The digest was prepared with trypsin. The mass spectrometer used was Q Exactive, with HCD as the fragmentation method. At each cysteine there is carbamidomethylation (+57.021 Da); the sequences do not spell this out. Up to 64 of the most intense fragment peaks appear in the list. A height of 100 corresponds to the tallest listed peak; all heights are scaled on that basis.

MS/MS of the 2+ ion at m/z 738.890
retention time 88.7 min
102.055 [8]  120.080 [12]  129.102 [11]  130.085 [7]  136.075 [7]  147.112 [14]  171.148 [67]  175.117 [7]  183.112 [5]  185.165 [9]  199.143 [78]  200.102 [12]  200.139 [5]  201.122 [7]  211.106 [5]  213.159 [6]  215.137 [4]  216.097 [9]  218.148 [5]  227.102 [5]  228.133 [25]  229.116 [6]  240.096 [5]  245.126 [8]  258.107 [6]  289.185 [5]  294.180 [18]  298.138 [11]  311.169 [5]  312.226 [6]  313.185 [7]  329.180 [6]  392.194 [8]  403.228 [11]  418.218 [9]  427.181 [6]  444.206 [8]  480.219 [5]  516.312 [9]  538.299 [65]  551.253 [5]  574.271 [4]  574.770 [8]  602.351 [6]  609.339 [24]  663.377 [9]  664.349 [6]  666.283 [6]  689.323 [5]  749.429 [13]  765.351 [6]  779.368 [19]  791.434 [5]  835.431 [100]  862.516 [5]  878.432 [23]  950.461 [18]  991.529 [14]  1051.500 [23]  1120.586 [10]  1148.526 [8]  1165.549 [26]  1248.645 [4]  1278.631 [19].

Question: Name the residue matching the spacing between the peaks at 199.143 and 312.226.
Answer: It works out to 113.083, which fits leucine or isoleucine (L/I) (residue mass 113.084).

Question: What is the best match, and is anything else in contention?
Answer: VVINTDPEAPFFK
Estimated confidence: confident

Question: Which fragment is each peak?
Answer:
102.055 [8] [imm E]  120.080 [12] [imm F]  129.102 [11] [y1-H2O]  130.085 [7] [y1-NH3]  136.075 [7] [?]  147.112 [14] [y1]  171.148 [67] [a2]  175.117 [7] [?]  183.112 [5] [?]  185.165 [9] [internal-VI-CO]  199.143 [78] [b2]  200.102 [12] [?]  200.139 [5] [internal-IN-CO]  201.122 [7] [?]  211.106 [5] [?]  213.159 [6] [internal-VI]  215.137 [4] [?]  216.097 [9] [internal-NT]  218.148 [5] [?]  227.102 [5] [internal-PE]  228.133 [25] [internal-IN]  229.116 [6] [?]  240.096 [5] [?]  245.126 [8] [internal-PF]  258.107 [6] [?]  289.185 [5] [?]  294.180 [18] [y2]  298.138 [11] [internal-PEA]  311.169 [5] [internal-INT-H2O]  312.226 [6] [b3]  313.185 [7] [?]  329.180 [6] [internal-INT]  392.194 [8] [internal-PFF]  403.228 [11] [?]  418.218 [9] [y7(2+)]  427.181 [6] [?]  444.206 [8] [internal-INTD]  480.219 [5] [?]  516.312 [9] [?]  538.299 [65] [y4]  551.253 [5] [?]  574.271 [4] [y10-H2O(2+)]  574.770 [8] [y10-NH3(2+)]  602.351 [6] [?]  609.339 [24] [y5]  663.377 [9] [?]  664.349 [6] [?]  666.283 [6] [?]  689.323 [5] [internal-PEAPFF]  749.429 [13] [?]  765.351 [6] [?]  779.368 [19] [?]  791.434 [5] [?]  835.431 [100] [y7]  862.516 [5] [?]  878.432 [23] [?]  950.461 [18] [y8]  991.529 [14] [?]  1051.500 [23] [y9]  1120.586 [10] [?]  1148.526 [8] [y10-NH3]  1165.549 [26] [y10]  1248.645 [4] [?]  1278.631 [19] [y11].
Another precursor seems to contribute: LGEHNIDVLEGNEQFINAAK [z=3] - y2 218.148, y3 289.185, y4 403.228, y5 516.312, b5 551.253, y6 663.377, b7 779.368, y7 791.434, b8 878.432